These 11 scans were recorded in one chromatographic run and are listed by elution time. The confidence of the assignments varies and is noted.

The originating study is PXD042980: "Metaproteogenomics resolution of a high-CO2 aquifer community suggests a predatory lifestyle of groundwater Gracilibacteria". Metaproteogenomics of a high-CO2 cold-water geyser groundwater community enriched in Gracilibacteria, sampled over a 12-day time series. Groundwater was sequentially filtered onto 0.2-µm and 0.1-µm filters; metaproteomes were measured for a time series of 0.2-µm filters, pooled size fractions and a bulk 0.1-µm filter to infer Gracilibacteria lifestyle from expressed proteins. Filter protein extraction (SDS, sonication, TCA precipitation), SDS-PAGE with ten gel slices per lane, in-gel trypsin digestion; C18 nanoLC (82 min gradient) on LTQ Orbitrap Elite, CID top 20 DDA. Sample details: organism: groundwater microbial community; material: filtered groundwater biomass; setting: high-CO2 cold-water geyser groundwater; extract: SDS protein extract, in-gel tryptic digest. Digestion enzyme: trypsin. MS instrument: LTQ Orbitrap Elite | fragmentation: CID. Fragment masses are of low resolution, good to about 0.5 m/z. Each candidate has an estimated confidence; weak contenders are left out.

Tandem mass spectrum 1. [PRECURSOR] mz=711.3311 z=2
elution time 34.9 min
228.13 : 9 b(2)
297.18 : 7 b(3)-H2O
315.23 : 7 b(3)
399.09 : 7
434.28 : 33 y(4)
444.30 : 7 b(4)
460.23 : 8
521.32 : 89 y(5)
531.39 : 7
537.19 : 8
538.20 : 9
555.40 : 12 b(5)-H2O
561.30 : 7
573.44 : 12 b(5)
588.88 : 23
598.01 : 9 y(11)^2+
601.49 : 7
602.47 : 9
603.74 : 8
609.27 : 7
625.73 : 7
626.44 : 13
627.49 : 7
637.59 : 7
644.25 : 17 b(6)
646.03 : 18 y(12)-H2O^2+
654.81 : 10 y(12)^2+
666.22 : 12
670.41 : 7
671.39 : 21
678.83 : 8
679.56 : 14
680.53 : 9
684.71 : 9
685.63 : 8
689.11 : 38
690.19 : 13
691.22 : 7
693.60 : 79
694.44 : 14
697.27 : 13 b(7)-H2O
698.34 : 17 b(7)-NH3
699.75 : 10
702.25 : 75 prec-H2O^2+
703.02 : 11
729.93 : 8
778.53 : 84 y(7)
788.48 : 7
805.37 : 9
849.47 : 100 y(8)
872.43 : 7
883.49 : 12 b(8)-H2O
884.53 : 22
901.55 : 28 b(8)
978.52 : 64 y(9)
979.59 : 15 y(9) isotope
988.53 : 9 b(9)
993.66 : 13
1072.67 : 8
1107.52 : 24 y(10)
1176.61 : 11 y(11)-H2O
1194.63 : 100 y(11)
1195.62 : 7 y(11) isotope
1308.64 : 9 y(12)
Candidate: INSEEAAWSSAEK [0.99]

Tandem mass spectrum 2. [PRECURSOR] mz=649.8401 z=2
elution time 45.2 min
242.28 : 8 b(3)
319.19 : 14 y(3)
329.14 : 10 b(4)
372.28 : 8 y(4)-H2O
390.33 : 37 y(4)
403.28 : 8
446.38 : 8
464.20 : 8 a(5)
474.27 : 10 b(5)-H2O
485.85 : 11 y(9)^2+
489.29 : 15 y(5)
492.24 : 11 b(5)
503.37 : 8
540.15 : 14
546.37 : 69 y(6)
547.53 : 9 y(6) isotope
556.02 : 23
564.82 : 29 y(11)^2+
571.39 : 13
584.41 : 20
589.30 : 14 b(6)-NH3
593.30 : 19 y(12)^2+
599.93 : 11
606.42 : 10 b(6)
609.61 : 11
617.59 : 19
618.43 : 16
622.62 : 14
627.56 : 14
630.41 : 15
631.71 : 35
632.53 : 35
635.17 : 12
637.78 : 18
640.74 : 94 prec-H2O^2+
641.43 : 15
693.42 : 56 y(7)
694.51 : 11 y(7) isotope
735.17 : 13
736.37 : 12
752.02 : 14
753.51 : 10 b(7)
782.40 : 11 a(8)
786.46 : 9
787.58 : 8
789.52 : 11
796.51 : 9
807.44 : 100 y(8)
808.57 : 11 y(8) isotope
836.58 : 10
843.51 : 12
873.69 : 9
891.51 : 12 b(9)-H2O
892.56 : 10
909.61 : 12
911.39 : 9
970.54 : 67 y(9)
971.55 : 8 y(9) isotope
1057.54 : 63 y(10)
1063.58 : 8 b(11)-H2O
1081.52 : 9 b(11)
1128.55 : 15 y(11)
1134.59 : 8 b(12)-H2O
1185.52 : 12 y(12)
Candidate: LGASYNFGVATAK [0.99]

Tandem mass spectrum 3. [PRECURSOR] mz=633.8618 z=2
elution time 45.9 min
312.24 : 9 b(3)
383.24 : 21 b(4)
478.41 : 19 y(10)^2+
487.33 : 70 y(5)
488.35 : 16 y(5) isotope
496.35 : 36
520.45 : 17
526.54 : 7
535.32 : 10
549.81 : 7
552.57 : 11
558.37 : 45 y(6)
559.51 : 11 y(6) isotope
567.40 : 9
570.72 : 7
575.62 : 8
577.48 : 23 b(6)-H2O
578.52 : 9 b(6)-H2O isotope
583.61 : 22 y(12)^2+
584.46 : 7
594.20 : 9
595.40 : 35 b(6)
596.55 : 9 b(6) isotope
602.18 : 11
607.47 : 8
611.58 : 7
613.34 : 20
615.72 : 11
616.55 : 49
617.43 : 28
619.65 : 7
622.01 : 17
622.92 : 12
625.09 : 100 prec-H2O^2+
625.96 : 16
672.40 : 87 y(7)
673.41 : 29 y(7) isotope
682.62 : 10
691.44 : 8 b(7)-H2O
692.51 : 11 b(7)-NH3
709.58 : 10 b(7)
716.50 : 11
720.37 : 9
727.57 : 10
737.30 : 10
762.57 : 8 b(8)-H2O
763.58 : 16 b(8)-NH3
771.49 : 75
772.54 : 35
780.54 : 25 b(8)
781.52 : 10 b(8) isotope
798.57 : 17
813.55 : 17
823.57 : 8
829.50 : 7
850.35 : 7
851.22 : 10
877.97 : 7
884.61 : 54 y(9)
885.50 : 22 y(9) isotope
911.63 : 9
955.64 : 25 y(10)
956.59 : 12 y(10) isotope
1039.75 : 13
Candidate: TPIAVLNAPASGR [0.70]; TPIALVNAPASGR [0.25]

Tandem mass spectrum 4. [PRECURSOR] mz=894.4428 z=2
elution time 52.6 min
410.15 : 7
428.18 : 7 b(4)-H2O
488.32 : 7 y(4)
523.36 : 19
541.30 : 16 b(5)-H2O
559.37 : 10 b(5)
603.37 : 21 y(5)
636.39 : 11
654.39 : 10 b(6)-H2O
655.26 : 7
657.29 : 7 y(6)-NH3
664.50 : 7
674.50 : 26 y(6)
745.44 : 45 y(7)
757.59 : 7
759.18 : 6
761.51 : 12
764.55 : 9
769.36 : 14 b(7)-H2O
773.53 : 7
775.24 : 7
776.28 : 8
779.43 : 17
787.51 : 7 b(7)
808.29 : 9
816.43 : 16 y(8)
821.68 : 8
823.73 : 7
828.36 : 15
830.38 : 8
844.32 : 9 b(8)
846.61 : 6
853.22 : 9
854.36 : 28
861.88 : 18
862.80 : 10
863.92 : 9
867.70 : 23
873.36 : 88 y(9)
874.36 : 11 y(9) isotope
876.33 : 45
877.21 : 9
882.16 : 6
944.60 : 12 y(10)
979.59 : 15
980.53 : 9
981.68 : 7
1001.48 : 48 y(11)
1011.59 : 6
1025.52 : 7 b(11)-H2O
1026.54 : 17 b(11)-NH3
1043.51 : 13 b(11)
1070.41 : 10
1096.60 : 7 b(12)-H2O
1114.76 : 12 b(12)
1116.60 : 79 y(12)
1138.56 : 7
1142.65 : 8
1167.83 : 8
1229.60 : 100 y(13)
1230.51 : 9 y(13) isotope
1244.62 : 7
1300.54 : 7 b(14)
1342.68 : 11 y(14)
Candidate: ENTTIIDGAGAAADIEAR [0.99]

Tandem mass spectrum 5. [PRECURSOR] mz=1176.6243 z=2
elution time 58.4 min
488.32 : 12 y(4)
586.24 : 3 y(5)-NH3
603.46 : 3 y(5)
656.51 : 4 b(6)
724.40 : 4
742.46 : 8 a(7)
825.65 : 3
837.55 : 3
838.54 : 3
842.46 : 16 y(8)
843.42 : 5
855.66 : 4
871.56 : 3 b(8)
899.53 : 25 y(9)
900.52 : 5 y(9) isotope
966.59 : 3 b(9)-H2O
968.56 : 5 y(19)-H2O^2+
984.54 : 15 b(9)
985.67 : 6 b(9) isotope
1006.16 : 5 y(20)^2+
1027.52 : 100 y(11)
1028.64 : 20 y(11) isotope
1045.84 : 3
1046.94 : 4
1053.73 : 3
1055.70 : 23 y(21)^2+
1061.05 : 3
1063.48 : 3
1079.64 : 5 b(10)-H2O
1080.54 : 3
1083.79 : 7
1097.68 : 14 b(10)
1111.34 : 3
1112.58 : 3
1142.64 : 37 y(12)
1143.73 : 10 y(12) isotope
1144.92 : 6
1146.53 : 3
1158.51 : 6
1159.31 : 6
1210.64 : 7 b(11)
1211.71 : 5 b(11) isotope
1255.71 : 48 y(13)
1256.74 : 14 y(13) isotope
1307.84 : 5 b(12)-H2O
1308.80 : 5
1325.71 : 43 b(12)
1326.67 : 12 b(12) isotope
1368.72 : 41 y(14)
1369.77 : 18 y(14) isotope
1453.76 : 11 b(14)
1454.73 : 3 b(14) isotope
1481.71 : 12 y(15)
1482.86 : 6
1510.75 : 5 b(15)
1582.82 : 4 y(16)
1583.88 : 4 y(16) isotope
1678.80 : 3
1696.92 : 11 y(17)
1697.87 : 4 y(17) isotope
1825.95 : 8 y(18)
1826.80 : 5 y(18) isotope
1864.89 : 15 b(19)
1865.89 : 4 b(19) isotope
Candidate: IEVGKENTIIIDGAGPAADIEAR [0.99]

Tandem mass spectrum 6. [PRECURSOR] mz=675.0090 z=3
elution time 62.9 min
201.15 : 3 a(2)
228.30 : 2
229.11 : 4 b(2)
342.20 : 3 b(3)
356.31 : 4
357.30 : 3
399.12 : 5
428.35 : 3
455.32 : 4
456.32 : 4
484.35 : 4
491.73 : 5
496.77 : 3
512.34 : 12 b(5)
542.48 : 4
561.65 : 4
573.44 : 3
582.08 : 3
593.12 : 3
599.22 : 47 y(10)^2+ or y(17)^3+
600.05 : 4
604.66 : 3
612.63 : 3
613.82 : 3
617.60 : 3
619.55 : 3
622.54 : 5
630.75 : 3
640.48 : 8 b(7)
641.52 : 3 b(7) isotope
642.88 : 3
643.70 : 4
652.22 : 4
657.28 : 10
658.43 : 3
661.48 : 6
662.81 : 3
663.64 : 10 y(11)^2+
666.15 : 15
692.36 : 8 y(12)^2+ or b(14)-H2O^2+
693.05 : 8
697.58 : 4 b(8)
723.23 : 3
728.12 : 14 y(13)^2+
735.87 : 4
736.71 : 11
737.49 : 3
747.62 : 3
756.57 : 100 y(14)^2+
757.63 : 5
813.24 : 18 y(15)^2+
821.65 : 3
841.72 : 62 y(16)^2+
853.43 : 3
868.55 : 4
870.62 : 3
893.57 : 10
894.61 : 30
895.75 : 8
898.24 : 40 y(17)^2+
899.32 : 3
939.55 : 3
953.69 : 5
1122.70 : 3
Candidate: DIIGLGAGEPDFDTPQHIK [0.99]

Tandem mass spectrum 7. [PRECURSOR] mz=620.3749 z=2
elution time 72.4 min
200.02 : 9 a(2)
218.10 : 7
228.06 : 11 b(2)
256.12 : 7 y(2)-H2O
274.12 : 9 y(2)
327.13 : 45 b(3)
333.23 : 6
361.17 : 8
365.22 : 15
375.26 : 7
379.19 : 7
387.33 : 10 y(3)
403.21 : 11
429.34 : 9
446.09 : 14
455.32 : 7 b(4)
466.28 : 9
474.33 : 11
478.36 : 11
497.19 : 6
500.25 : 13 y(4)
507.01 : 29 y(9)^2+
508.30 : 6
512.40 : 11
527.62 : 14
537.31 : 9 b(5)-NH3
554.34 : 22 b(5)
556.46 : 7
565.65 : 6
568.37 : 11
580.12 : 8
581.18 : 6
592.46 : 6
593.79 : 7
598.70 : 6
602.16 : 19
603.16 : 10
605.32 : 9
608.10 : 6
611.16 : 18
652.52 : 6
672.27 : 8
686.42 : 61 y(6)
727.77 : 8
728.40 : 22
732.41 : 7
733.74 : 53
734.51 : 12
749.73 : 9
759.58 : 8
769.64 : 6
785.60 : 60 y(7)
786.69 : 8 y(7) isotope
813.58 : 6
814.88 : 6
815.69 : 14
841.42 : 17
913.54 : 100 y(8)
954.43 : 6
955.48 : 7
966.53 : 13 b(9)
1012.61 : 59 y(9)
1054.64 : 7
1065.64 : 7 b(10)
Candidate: NLVQVADLIVR [0.99]

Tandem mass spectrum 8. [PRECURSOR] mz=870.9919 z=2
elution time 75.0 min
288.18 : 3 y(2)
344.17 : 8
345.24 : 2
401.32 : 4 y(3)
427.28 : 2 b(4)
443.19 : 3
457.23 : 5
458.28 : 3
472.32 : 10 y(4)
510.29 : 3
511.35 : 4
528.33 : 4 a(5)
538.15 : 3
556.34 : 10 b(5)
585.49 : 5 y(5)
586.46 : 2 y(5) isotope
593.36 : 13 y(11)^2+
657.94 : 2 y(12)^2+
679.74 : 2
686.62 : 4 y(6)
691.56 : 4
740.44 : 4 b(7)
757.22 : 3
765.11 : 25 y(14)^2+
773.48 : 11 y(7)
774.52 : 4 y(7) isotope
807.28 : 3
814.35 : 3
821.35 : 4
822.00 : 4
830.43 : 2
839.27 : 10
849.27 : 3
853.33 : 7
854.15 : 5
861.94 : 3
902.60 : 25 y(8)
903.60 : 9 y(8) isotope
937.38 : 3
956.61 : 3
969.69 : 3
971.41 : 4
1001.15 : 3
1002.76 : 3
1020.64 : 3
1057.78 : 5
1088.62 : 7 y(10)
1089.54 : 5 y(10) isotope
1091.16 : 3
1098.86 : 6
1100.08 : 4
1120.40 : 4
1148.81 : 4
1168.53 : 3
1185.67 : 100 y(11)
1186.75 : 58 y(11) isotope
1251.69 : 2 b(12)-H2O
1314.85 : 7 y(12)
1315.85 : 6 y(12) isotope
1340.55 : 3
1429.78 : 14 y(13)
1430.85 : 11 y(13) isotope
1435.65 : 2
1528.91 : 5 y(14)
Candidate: VLVDEPSVESTIAILR [0.99]

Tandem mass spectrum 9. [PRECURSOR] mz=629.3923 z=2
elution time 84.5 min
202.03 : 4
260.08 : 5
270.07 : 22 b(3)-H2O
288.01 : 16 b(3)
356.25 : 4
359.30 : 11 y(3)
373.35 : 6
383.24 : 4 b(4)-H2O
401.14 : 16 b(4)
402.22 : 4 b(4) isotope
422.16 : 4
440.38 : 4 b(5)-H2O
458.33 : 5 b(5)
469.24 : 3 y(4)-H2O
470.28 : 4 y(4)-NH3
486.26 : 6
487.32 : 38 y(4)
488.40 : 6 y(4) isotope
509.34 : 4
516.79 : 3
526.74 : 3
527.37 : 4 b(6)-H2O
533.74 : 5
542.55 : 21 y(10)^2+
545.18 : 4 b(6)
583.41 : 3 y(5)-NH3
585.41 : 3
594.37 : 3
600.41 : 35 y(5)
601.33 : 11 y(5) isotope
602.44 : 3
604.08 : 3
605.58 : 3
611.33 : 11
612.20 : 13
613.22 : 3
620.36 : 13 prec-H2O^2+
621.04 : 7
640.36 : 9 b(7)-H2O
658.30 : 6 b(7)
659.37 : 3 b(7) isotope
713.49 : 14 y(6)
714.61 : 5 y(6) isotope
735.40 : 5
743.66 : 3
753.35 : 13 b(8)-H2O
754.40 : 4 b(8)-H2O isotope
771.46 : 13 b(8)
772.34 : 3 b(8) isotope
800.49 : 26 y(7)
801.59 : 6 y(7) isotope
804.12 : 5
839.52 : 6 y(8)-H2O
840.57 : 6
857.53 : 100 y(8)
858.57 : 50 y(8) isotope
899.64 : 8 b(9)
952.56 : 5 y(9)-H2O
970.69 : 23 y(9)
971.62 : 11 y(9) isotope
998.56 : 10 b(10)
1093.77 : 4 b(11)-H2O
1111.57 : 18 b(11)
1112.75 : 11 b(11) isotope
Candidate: SSLLGSLLQVLK [0.99]

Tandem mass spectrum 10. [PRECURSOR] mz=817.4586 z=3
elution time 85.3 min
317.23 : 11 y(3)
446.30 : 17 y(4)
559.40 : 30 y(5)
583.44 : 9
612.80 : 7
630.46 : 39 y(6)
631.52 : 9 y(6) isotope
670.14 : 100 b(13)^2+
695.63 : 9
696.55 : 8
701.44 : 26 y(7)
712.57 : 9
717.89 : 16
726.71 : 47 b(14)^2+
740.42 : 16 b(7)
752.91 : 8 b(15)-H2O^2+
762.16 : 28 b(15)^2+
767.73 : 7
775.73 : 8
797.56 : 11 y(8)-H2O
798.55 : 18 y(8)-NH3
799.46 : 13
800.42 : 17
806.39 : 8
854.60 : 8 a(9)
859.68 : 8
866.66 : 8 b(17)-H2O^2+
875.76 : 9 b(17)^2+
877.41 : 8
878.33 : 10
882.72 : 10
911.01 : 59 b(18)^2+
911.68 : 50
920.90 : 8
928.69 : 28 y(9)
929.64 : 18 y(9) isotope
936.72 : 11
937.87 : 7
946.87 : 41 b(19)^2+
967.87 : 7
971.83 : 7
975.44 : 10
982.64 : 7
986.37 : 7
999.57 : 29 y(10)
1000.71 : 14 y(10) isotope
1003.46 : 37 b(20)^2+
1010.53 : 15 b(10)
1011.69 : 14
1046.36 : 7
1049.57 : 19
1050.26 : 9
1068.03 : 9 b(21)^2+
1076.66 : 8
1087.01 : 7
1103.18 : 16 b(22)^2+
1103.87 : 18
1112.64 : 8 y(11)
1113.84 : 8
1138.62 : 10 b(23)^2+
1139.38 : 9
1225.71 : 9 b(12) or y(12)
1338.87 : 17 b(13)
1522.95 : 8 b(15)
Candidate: IGIIDDIAAQTNLLALNAAIEAAR [0.99]

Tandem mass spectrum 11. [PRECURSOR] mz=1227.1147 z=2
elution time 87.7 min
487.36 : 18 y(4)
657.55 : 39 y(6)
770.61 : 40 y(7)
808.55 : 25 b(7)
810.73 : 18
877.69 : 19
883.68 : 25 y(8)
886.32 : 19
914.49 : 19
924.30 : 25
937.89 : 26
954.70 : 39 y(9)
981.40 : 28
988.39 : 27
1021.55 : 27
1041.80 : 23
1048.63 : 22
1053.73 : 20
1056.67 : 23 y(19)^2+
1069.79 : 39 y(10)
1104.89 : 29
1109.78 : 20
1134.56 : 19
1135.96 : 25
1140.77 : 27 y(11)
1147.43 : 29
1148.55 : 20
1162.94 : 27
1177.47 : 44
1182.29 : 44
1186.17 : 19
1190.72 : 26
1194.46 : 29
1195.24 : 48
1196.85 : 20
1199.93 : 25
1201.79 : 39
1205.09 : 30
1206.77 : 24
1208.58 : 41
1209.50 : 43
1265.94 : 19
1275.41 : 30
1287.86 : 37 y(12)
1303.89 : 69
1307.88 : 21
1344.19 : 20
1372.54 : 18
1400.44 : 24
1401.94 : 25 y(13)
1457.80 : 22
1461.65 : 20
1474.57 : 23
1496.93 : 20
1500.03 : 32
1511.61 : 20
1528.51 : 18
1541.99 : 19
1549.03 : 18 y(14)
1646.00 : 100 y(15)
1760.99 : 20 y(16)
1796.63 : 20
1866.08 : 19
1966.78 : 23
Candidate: LLDM[+15.9949]GM[+15.9949]DPFNFADALLGILAQR [0.99]